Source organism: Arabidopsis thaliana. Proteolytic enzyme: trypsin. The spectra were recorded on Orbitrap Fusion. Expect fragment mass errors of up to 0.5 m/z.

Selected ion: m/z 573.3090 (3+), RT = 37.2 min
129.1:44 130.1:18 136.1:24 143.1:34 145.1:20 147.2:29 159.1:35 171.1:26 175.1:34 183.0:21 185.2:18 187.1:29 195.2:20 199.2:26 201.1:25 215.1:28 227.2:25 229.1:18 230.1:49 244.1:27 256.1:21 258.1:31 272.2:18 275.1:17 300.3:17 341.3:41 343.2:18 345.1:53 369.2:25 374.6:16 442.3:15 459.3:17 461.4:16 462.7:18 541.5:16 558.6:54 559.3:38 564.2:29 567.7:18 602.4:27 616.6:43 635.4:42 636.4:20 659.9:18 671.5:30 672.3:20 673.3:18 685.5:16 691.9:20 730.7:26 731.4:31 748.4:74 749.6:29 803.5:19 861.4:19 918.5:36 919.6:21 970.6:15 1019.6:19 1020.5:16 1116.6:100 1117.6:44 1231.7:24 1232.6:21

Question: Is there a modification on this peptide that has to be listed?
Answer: Negative.

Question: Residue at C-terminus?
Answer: K, lysine.

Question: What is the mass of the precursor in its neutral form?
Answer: The value is 1716.905 Da, the product of (m/z − 1.00728) and 3.

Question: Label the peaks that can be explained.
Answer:
147.2	y1
275.1	y2
461.4	y3
635.4	y5
748.4	y6
861.4	y7
918.5	y8
1019.6	y9
1116.6	y10
558.6	y10++
1231.7	y11
616.6	y11++
145.1	b2
258.1	b3
602.4	b6
970.6	b10
129.1	y1-H2O
230.1	a3
731.4	y13++ or y6-NH3
159.1	W immonium
636.4	y5 iso1
749.6	y6 iso1
919.6	y8 iso1
1117.6	y10 iso1
1232.6	y11 iso1

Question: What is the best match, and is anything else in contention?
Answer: {"SGITQDPTGILSSWKK": "99%"}

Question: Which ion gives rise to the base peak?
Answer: m/z 1116.6 represents y10, namely the last 10 residues (PTGILSSWKK), charge 1+.

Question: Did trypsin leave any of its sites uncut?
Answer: 1 altogether: after K15.

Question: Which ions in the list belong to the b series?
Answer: b2, b3, b6 and b10.

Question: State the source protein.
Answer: Leucine-rich repeat (LRR) family protein (At1g33600, Q9FW48), residues 41 to 56 (not unique: other genes encoding it, 4).